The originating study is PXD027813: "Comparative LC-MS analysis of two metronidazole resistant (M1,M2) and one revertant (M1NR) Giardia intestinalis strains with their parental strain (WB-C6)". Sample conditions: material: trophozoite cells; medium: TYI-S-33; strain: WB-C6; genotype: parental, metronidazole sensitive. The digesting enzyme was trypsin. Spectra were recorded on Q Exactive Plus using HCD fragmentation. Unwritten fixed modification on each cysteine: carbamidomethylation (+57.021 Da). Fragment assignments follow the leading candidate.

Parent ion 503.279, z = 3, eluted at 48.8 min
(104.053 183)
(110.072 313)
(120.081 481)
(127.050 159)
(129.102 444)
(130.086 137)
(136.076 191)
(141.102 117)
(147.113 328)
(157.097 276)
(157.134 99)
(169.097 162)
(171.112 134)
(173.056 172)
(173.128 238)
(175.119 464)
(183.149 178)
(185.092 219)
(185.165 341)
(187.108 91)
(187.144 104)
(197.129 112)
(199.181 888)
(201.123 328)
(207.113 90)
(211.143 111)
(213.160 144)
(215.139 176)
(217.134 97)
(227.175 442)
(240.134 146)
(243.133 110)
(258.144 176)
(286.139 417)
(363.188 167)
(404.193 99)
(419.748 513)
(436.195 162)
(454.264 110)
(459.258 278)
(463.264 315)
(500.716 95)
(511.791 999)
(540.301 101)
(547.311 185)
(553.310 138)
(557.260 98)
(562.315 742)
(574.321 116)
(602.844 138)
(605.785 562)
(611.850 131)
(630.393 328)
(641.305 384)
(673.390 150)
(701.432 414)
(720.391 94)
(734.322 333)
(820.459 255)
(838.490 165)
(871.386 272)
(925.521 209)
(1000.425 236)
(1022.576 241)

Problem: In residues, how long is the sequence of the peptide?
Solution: Number of residues: 14.

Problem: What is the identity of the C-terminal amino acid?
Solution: Arginine (R).

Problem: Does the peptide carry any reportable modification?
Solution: No modifications to list.

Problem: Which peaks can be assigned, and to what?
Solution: 110.072 = immonium H; 173.056 = b2; 175.119 = y1; 258.144 = a3; 286.139 = b3; 419.748 = y7 2+; 454.264 = y8-H2O 2+; 463.264 = y8 2+; 511.791 = y9 2+; 553.310 = y10-H2O 2+; 562.315 = y10 2+; 602.844 = y11-H2O 2+; 611.850 = y11 2+; 630.393 = y5; 701.432 = y6; 838.490 = y7; 925.521 = y8; 1022.576 = y9

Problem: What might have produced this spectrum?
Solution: GDIVTPSHATLLQR
Confidence: 0.99

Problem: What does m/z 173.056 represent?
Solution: The annotation at m/z 173.056 is b2, which stands for the first 2 residues (GD), charge 1+.